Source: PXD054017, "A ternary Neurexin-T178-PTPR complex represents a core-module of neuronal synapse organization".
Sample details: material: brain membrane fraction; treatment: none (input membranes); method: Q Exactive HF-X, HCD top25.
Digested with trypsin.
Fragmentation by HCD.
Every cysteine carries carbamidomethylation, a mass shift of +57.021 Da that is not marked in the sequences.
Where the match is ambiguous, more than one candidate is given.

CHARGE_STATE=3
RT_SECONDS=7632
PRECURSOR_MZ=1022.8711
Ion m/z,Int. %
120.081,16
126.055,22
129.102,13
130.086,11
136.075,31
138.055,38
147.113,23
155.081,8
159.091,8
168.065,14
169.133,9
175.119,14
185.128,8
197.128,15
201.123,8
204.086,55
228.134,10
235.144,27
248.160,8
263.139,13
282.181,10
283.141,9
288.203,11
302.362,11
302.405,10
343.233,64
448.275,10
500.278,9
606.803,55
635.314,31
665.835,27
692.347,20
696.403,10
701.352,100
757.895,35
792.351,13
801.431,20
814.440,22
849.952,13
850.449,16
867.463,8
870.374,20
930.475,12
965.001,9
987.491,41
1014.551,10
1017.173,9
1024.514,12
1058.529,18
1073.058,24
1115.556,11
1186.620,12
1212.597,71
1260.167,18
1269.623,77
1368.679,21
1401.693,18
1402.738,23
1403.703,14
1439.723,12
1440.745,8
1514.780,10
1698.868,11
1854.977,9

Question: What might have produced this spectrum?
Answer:
  EDVEYRPLTLNALLAVGPGAGEAQCVPVK (firm, 99%)

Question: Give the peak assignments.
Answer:
701.352: b12 2+
1269.623: y13
1212.597: y12
343.233: y3
606.803: y12 2+
987.491: y9
757.895: b13 2+
136.075: immonium Y
635.314: y13 2+
665.835: b11 2+
147.113: y1
814.440: b14 2+
1368.679: y14
801.431: y7
692.347: b12-H2O 2+
1401.693: b12
1058.529: y10
850.449: b15 2+ 13C
197.128: int VP
849.952: b15 2+
792.351: b6
129.102: y1-H2O
1439.723: y15
930.475: y8
1115.556: y11
130.086: y1-NH3
228.134: int LN
1514.780: b13
169.133: int VP-CO
283.141: int GPGA
1854.977: b17
155.081: int GP
1440.745: y15 13C
185.128: int AL

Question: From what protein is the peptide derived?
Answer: Plexin-B1 (Plxnb1, Q8CJH3, Mus musculus), residues 1726 to 1754.

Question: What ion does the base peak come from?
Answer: m/z 701.352 is labelled b12 2+, which refers to the first 12 residues (EDVEYRPLTLNA), charge 2+.

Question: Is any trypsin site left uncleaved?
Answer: Missed sites: 0.

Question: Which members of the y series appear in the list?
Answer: y1, y3, y7, y8, y9, y10, y11, y12, y13, y14 and y15.